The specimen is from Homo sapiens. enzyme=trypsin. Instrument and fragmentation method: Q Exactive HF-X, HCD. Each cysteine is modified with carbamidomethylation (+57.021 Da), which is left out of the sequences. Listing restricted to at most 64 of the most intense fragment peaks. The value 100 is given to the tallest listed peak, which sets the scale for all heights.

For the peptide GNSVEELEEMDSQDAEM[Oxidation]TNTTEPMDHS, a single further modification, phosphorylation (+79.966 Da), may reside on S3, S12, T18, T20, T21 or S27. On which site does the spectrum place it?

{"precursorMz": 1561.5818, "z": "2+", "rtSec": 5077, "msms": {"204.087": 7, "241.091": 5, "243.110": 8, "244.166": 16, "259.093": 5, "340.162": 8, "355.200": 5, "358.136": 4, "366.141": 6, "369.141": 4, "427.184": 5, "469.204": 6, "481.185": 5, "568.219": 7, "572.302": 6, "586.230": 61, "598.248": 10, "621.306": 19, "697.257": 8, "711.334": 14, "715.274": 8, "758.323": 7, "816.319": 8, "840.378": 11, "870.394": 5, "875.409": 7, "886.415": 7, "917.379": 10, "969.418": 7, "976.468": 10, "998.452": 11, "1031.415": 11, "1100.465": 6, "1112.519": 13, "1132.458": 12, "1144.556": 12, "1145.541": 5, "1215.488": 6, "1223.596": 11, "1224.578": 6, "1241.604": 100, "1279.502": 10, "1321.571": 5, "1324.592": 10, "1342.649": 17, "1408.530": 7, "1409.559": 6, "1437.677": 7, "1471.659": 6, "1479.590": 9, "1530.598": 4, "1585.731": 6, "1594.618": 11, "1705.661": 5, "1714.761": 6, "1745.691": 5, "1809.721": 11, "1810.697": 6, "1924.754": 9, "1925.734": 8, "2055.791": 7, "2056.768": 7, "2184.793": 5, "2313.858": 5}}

When tested against y16 at 1809.721, y17 at 1924.754 and y18 at 2055.791, the placement at S3 holds and the placement at S12 does not. There is a fit between y10 at 1132.458, y14 at 1594.618 and y16 at 1809.721 and S3, and none between y10 at 1132.458, y14 at 1594.618 and y16 at 1809.721 and T18. y10 at 1132.458, y14 at 1594.618 and y16 at 1809.721 can be explained by S3 but not by T20. The modification is assigned to S3: GNS[Phospho]VEELEEMDSQDAEM[Oxidation]TNTTEPMDHS.

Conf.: secure
Interpreted peaks:
ion	m/z
b3-H3PO4	241.091
y2	243.110
int EE	259.093
b4-H3PO4	340.162
y3	358.136
b5-H3PO4	469.204
int PMDH	481.185
y5-H2O	568.219
y5	586.230
b6-H3PO4	598.248
y6-H2O	697.257
b7-H3PO4	711.334
y6	715.274
y7	816.319
b8-H3PO4	840.378
y8	917.379
b9-H3PO4	969.418
y9	1031.415
b10-H3PO4	1100.465
y10	1132.458
b11-H3PO4	1215.488
y11	1279.502
y12	1408.530
y13	1479.590
y14	1594.618
y15-NH3	1705.661
b16-H3PO4	1745.691
y16	1809.721
y17	1924.754
y18	2055.791
y19	2184.793
y20	2313.858